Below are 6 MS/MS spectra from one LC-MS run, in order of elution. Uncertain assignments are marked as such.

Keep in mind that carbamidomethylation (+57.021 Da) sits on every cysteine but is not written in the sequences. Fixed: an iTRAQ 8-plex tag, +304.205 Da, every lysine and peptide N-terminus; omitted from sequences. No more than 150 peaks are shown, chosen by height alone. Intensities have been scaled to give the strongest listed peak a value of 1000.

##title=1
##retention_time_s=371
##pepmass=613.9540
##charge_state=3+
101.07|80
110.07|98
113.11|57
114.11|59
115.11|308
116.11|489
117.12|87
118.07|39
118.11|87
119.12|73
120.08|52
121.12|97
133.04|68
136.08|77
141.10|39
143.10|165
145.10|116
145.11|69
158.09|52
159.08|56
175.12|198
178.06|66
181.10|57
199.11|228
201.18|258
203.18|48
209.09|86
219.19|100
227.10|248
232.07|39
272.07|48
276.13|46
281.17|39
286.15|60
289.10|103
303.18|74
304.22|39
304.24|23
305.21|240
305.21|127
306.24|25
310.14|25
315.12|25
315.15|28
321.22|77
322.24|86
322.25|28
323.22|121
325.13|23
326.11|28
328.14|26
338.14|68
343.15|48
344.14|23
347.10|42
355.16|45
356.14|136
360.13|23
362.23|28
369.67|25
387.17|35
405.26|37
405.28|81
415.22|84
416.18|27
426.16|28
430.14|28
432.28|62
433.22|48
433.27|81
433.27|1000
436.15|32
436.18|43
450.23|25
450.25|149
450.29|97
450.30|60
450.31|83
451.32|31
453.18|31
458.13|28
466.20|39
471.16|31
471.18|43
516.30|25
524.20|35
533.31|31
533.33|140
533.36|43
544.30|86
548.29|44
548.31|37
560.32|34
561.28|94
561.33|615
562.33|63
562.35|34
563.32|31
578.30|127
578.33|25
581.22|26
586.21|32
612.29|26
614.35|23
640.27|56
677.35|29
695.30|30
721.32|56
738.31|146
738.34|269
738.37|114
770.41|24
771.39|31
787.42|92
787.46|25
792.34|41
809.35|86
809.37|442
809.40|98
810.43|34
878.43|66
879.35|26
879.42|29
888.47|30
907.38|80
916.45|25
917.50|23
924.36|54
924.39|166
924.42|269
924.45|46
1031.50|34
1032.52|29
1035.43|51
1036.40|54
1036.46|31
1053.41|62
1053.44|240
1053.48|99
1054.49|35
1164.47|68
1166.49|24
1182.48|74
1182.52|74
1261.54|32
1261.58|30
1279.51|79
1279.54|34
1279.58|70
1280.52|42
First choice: QQPEEN(deam)ACQFQR (0.99)
Annotation: y1 at 175.12; y2 at 303.18; y3 at 450.25; y4 at 578.30; y5 at 738.34; y5++ at 369.67; y6 at 809.37; y7 at 924.39; y8 at 1053.44; y9 at 1182.48; y10 at 1279.54; y10++ at 640.27; b1 at 433.27; b2 at 561.33; b4 at 787.42; b5 at 916.45; b6 at 1031.50; y1-NH3 at 158.09; y2-NH3 at 286.15; y3-NH3 at 433.22; y4-NH3 at 561.28; y5-NH3 at 721.32; y6-NH3 at 792.34; y7-NH3 at 907.38; y8-H2O at 1035.43; y8-NH3 at 1036.40; y9-H2O at 1164.47; y10-H2O at 1261.54; y11-H2O++ at 695.30; b2-NH3 at 544.30; b4-NH3 at 770.41; a1 at 405.28; a2 at 533.33; a5 at 888.47; internal PE-CO at 199.11; internal PE-H2O at 209.09; internal PE at 227.10; internal AC at 232.07; internal QF at 276.13; internal PEE-H2O at 338.14; internal QPE at 355.16; internal PEE at 356.14; internal ACQ at 360.13; Q immonium at 101.07; C(cam) immonium at 133.04; intact tag at 305.21; reporter ion at 113.11; reporter ion at 114.11; reporter ion at 115.11; reporter ion at 116.11; reporter ion at 117.12; reporter ion at 118.11; reporter ion at 119.12; reporter ion at 121.12; b2 isotope at 562.33

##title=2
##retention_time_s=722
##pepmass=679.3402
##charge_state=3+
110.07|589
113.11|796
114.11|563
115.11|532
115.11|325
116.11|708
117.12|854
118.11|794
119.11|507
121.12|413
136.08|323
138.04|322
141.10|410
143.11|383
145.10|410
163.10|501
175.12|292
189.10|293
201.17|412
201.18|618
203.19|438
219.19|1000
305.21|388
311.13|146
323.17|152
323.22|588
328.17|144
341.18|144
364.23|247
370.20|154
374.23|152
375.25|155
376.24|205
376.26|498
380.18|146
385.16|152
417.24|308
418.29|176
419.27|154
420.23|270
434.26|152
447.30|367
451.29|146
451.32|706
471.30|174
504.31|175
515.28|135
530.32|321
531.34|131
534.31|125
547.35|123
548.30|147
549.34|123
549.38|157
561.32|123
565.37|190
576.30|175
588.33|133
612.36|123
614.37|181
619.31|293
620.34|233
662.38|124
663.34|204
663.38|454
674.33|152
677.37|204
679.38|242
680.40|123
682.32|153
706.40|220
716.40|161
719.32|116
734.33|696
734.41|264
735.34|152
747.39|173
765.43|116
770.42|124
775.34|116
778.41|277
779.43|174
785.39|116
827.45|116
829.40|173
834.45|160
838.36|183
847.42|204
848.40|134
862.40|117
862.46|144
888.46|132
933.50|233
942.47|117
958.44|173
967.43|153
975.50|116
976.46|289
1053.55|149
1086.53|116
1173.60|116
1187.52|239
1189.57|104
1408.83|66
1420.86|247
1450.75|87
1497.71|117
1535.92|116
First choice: AATN(deam)AQAQQLDSDREL (0.98)
Annotation: y3 at 417.24; y5 at 619.31; y6 at 734.33; y7 at 847.42; y8 at 975.50; b1 at 376.26; b2 at 447.30; b4 at 663.38; b5 at 734.41; b6 at 862.46; b7 at 933.50; b14++ at 888.46; y7-H2O at 829.40; y8-NH3 at 958.44; y9-NH3 at 1086.53; b3-H2O at 530.32; b5-H2O at 716.40; reporter ion at 113.11; reporter ion at 114.11; reporter ion at 115.11; reporter ion at 115.11; reporter ion at 116.11; reporter ion at 117.12; reporter ion at 118.11; reporter ion at 119.11; reporter ion at 121.12

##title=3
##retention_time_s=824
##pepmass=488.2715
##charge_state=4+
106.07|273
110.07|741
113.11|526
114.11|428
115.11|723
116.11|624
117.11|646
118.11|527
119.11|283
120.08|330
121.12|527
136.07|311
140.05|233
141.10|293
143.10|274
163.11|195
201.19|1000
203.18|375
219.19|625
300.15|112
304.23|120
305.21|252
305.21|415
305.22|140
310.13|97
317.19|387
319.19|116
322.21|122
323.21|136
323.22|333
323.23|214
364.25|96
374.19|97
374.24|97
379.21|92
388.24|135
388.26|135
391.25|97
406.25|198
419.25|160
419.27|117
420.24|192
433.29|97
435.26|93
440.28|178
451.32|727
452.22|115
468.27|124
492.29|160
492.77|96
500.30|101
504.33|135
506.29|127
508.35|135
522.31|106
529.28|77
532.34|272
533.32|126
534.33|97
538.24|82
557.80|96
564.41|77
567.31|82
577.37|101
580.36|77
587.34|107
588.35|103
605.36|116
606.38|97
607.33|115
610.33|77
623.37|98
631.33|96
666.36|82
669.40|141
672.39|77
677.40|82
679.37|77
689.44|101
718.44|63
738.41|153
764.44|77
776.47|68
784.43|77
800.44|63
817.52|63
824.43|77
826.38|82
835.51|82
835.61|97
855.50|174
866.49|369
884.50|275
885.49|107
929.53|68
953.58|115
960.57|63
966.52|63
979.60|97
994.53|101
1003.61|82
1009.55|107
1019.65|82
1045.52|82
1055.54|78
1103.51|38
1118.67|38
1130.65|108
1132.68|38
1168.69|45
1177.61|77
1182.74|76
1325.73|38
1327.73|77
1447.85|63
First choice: NIHSQVMVLN(deam)GK at M+1 (0.75)
Annotation: y1 at 451.32; y2 at 508.35; y3 at 623.37; y5 at 835.51; y7++ at 533.32; b2 at 532.34; b3 at 669.40; b5 at 884.50; b6++ at 492.29; b7++ at 557.80; b8++ at 607.33; y3-H2O at 605.36; y4-H2O at 718.44; b4-H2O at 738.41; b5-H2O at 866.49; b6-NH3 at 966.52; H immonium at 110.07; intact tag at 305.21; reporter ion at 113.11; reporter ion at 114.11; reporter ion at 115.11; reporter ion at 116.11; reporter ion at 117.11; reporter ion at 118.11; reporter ion at 119.11; reporter ion at 121.12

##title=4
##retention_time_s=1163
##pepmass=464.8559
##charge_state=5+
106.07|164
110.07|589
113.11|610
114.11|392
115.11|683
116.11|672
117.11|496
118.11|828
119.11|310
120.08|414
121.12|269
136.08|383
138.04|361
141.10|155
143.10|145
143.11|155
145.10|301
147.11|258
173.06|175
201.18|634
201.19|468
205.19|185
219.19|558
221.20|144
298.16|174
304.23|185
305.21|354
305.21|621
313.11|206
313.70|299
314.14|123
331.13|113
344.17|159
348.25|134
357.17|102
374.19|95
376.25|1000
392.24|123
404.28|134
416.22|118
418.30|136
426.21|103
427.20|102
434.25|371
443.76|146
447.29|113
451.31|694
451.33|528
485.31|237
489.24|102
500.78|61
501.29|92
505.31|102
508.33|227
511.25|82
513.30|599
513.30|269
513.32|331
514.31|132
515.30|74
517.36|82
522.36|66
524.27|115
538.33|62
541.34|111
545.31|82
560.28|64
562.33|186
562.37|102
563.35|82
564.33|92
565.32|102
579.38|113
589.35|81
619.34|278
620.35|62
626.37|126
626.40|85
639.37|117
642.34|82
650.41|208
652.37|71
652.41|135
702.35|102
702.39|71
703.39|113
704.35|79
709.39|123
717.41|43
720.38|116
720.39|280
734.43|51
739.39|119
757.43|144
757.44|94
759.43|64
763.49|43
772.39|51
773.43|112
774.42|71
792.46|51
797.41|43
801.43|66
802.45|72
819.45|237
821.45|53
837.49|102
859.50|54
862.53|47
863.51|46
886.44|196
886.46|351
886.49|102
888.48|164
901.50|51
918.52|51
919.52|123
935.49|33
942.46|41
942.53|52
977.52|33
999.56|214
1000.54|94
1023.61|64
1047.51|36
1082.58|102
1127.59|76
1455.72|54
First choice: AHLMEIQVN(deam)GGTIAQK at M+1 (0.50); else AHLMEIQ(deam)VN(deam)GGTIAQK (0.15); else AHIMEIQ(deam)VN(deam)GGTIAQK (0.15)
Annotation (first sequence): y2 at 579.38; y3 at 650.41; y4 at 763.49; y11++ at 717.41; b1 at 376.25; b2 at 513.30; b3 at 626.40; b3++ at 313.70; b4 at 757.43; b5 at 886.46; b6 at 999.56; b7 at 1127.59; y10-NH3++ at 652.37; y12-NH3++ at 773.43; a1 at 348.25; a2 at 485.31; internal N(deam)GGT at 331.13; H immonium at 110.07; intact tag at 305.21; reporter ion at 113.11; reporter ion at 114.11; reporter ion at 115.11; reporter ion at 116.11; reporter ion at 117.11; reporter ion at 118.11; reporter ion at 119.11; reporter ion at 121.12; b2 isotope at 514.31

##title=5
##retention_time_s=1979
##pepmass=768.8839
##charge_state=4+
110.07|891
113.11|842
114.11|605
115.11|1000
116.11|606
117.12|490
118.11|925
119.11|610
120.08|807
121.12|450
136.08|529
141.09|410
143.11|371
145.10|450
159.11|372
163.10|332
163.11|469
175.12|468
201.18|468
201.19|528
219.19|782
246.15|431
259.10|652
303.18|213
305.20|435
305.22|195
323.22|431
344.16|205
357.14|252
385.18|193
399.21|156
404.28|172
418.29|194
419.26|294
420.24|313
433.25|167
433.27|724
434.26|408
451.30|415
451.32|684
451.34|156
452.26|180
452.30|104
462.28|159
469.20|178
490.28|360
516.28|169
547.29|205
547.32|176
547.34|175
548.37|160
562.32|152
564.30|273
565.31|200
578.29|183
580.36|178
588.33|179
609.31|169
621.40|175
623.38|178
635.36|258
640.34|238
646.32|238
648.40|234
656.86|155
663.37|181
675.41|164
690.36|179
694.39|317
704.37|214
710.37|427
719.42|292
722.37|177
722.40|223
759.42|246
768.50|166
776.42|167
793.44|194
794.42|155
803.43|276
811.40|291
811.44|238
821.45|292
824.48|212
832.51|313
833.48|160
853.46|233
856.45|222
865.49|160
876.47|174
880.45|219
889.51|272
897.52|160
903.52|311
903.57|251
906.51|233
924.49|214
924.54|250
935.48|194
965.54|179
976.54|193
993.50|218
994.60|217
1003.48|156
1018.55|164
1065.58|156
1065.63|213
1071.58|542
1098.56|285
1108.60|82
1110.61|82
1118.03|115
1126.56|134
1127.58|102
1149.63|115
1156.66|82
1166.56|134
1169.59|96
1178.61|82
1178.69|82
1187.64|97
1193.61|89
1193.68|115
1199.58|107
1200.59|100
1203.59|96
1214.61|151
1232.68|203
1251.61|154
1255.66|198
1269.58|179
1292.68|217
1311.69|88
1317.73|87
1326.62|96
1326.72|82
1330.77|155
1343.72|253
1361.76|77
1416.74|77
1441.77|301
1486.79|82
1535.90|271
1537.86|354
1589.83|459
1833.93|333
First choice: QMASVNTSDEDFVAIRPEWTTVDR at M+1 (0.70)
Annotation: y1 at 175.12; y8 at 1003.48; y11 at 1343.72; y13 at 1589.83; y15 at 1833.93; b1 at 433.27; b2 at 564.30; b3 at 635.36; b4 at 722.37; b5 at 821.45; b6 at 935.48; y10-NH3 at 1255.66; y20-H2O++ at 1166.56; b2-NH3 at 547.29; b4-H2O at 704.37; b5-H2O at 803.43; reporter ion at 113.11; reporter ion at 114.11; reporter ion at 115.11; reporter ion at 116.11; reporter ion at 117.12; reporter ion at 118.11; reporter ion at 119.11; reporter ion at 121.12; b2 isotope at 565.31

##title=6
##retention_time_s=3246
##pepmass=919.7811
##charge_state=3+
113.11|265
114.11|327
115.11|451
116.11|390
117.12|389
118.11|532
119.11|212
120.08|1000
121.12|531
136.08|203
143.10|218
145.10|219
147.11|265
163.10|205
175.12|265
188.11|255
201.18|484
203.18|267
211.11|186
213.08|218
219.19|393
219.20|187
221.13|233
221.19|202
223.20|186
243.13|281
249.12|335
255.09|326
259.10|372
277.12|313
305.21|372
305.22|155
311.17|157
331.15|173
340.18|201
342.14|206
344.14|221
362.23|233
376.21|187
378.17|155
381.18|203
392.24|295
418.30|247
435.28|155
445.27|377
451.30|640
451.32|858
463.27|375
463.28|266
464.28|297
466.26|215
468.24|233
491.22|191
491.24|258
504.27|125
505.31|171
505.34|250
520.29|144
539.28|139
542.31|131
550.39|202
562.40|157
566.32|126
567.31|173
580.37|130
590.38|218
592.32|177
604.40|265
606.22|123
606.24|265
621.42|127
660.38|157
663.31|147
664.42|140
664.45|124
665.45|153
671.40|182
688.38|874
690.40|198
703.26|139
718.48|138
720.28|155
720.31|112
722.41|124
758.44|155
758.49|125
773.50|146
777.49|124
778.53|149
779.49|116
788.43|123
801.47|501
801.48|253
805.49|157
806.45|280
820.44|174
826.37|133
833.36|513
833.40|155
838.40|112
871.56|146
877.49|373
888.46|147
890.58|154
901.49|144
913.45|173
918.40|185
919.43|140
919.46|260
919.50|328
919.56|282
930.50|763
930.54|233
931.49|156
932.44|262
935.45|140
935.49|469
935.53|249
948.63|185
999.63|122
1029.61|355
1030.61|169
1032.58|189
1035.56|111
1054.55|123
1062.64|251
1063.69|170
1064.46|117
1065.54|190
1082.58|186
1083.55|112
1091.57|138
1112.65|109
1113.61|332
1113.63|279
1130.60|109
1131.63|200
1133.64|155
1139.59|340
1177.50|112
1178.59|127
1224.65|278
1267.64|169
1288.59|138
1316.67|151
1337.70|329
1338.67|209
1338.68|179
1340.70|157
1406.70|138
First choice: SIVSDEFGQALENMVINN(deam)DSNR (0.90); else SIVSDEFGQALENMVINNDSN(deam)R (0.05)
Annotation (first sequence): y1 at 175.12; y4 at 491.22; y5 at 606.24; y6 at 720.28; y7 at 833.36; y8 at 932.44; y10 at 1177.50; b1 at 392.24; b2 at 505.34; b3 at 604.40; b5 at 806.45; b6 at 935.49; b7 at 1082.58; b8 at 1139.59; b9 at 1267.64; b10 at 1338.68; y6-NH3 at 703.26; b5-H2O at 788.43; reporter ion at 113.11; reporter ion at 114.11; reporter ion at 115.11; reporter ion at 116.11; reporter ion at 117.12; reporter ion at 118.11; reporter ion at 119.11; reporter ion at 121.12

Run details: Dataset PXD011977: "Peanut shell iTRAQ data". Taxonomy: Arachis hypogaea. Sample details: run type: fraction series; material: shell; extract: high-pH reversed-phase peptide fraction; itraq channels: mixed treatment conditions. Proteolysis was carried out with trypsin. The measurements were made on TripleTOF 5600.